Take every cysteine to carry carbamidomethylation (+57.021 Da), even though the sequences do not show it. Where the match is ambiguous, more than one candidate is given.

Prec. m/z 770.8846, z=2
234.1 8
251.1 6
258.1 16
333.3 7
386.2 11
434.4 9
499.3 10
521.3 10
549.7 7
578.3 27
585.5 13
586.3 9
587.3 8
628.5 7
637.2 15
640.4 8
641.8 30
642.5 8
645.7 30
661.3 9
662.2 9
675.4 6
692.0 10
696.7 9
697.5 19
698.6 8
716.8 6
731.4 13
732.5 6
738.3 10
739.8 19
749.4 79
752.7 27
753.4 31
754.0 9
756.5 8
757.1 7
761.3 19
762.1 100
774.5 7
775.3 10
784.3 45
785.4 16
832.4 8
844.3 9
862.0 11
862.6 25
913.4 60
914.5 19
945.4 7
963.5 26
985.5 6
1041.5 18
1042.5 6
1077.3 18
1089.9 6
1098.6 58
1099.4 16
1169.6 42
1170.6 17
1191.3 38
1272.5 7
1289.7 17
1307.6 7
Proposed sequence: SYVNNTLGNGSTVSK
How sure: 0.99
Chemical formula: C64H105N19O25; Precursor error: +1.1 ppm; From protein: Oligopeptide ABC transporter, substrate binding protein (oppA, F9UN51); Observed mass: 1539.755 Da; Order not shown by the fragments: S1-Y2, V3-L7, G8-G10, S14-K15
Explained peaks: 234.1 [y2] | 333.3 [y3] | 434.4 [y4] | 521.3 [y5] | 749.4 [y8] | 251.1 [b2] | 1307.6 [b13] | 675.4 [y7-NH3] | 731.4 [y8-H2O] | 661.3 [b6-H2O] | 774.5 [b7-H2O] | 775.3 [b7-NH3] | 832.4 [b8-NH3] | 1289.7 [b13-H2O] | 578.3 [b5 or y6] | 963.5 [y10 or b9] | 762.1 [prec-H2O++] | 732.5 [y8-H2O isotope]

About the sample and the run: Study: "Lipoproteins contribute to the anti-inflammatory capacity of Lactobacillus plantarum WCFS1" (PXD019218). The sample analysed here came from Lactiplantibacillus plantarum WCFS1. Recorded for this sample: strain: WCFS1; material: culture supernatant proteins; medium: chemically defined medium; extract: TCA precipitation, SDS-PAGE gel slices; genotype: lgt deletion mutant; fraction: gel slice 5. Proteins were subjected to digestion with trypsin. Acquisition details: instrument LTQ Orbitrap, fragmentation CID. MS2 resolution: low (0.5 m/z tolerance).